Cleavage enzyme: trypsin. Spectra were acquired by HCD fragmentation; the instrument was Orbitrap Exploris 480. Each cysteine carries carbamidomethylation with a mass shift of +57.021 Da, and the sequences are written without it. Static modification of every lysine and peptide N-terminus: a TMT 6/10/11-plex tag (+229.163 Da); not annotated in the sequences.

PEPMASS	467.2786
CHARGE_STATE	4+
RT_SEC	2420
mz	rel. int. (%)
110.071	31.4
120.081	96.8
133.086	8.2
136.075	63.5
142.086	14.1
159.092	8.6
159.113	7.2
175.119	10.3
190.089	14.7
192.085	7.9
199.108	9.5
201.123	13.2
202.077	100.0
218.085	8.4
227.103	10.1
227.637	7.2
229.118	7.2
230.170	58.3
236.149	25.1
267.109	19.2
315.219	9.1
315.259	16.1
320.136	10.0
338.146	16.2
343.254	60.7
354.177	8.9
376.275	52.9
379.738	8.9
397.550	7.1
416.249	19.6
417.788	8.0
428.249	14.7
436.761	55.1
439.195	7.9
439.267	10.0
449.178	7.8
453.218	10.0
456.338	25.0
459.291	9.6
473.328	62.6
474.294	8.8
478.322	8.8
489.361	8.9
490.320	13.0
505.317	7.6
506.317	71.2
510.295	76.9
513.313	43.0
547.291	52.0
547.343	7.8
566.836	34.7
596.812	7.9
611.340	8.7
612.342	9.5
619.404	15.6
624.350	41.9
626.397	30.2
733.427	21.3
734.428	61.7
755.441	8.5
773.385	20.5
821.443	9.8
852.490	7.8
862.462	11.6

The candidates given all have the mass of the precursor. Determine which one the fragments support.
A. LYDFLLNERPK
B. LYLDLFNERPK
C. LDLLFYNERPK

B, sequence LYLDLFNERPK. In terms of matched b and y ions, the counts are 7 for A, 12 for B and 6 for C.

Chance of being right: 99%
Identified fragments: 120.081 immonium F, 136.075 immonium Y, 201.123 int. LD-CO, 229.118 int. LD, 230.170 whole tag, 315.219 y3++, 315.259 a1, 343.254 b1, 376.275 y1, 379.738 y4++, 428.249 y5-NH3++, 436.761 y5++, 473.328 y2, 478.322 a2, 506.317 b2, 510.295 y6++, 566.836 y7++, 619.404 b3, 624.350 y8++, 734.428 b4